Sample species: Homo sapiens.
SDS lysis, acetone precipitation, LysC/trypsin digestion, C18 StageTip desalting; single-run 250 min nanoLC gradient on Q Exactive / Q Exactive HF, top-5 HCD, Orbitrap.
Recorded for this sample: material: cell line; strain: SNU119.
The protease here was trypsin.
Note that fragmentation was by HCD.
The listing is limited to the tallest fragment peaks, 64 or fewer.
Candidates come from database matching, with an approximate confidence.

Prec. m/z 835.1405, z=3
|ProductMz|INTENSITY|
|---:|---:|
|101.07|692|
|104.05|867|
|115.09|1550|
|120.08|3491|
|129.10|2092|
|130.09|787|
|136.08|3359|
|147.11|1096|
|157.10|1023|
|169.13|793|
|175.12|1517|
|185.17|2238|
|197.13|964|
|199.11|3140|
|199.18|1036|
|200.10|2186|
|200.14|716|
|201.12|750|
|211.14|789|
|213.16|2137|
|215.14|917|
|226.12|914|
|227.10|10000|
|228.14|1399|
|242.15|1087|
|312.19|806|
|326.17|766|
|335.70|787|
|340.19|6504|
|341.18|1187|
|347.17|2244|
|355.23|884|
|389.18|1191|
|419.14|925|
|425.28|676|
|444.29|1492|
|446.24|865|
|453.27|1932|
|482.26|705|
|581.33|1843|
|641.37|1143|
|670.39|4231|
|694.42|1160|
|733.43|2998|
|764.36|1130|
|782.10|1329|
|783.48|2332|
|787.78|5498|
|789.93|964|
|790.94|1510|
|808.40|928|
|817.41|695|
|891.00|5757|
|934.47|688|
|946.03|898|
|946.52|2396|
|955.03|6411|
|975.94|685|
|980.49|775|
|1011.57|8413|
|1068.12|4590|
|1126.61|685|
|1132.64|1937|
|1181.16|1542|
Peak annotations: 227.10 = internal PE; 1011.57 = y18++; 340.19 = internal PEI; 955.03 = y17++; 891.00 = y16++; 787.78 = y21+++; 1068.12 = y19++; 670.39 = y6; 199.11 = internal PE-CO; 733.43 = y13++; 946.52 = y17-NH3++; 783.48 = y7; 129.10 = internal GV-CO; 1132.64 = y20++; 453.27 = internal PEIL; 581.33 = internal PEILQ; 115.09 = a1; 1181.16 = y21++; 175.12 = y1; 790.94 = y14++; 444.29 = y4; 228.14 = internal NI; 341.18 = a3; 694.42 = internal PEILQL; 641.37 = y11++; 242.15 = internal LQ; 157.10 = internal GV; 946.03 = y17-H2O++; 355.23 = internal ILQ; 211.14 = internal LP; 335.70 = y6++; 201.12 = internal LS; 200.14 = internal NI-CO; 482.26 = b4; 101.07 = imm(Q)
Shortlist:
#1 [Carbamyl]-VPEILQLSDALRDNILPELGVR (secure)
Mods: carbamylation on the N-terminus
Molecular formula: C110H187N31O35
Calculated monoisotopic mass: 2502.3806 Da
Matched intensity: 72%
Bond coverage: 13 of 21
Protein match: Cysteine--tRNA ligase, cytoplasmic (CARS1, P49589)
Residues: 607-628